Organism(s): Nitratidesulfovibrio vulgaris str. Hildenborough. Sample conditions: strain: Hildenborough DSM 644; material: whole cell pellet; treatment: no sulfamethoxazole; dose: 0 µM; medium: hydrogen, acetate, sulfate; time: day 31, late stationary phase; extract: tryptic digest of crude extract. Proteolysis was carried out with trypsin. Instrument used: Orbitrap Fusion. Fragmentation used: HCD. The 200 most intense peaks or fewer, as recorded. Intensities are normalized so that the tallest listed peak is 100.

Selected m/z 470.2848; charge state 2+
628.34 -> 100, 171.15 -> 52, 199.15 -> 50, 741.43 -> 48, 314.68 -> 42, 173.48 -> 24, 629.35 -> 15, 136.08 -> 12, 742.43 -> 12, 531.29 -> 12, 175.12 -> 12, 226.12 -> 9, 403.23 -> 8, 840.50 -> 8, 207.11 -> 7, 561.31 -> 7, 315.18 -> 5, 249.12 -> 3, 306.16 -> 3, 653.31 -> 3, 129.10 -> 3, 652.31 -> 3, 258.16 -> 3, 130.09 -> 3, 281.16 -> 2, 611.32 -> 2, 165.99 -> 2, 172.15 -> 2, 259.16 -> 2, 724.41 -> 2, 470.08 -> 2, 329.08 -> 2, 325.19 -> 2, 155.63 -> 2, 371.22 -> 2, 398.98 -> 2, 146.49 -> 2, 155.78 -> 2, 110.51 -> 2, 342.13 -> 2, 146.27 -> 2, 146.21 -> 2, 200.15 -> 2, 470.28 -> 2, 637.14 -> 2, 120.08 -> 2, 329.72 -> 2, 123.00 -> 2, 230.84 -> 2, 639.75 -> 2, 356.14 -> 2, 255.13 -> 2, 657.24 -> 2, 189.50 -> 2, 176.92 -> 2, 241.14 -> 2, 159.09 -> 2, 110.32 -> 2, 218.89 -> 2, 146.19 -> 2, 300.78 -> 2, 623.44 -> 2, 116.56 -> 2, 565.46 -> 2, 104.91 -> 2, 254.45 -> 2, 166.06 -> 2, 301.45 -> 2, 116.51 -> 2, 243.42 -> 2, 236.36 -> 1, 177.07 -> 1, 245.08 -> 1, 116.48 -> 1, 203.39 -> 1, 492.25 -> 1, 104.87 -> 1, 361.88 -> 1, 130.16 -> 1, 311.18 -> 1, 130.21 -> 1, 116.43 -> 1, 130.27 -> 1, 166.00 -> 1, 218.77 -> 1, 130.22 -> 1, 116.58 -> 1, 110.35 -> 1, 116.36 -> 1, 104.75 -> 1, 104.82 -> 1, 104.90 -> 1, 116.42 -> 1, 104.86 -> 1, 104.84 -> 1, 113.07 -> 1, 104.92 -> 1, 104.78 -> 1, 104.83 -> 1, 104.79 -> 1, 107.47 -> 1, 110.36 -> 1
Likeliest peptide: VVLPQVER, probability 99%
PTMs: none | Precursor error: +0.1 ppm | Backbone bonds with an ion: 6 of 7 | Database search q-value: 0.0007 | Organism: Nitratidesulfovibrio vulgaris | Order not shown by the fragments: V6-E7
Fragment matches: [(628.34, "y5"), (171.15, "a2"), (199.15, "b2"), (741.43, "y6"), (314.68, "y5(2+)"), (629.35, "y5+i"), (742.43, "y6+i"), (531.29, "y4"), (175.12, "y1"), (226.12, "int. PQ"), (403.23, "y3"), (840.50, "y7"), (315.18, "y5(2+)+i"), (306.16, "y5-NH3(2+)"), (611.32, "y5-NH3"), (172.15, "a2+i"), (724.41, "y6-NH3"), (325.19, "int. PQV"), (371.22, "y6(2+)"), (200.15, "b2+i")]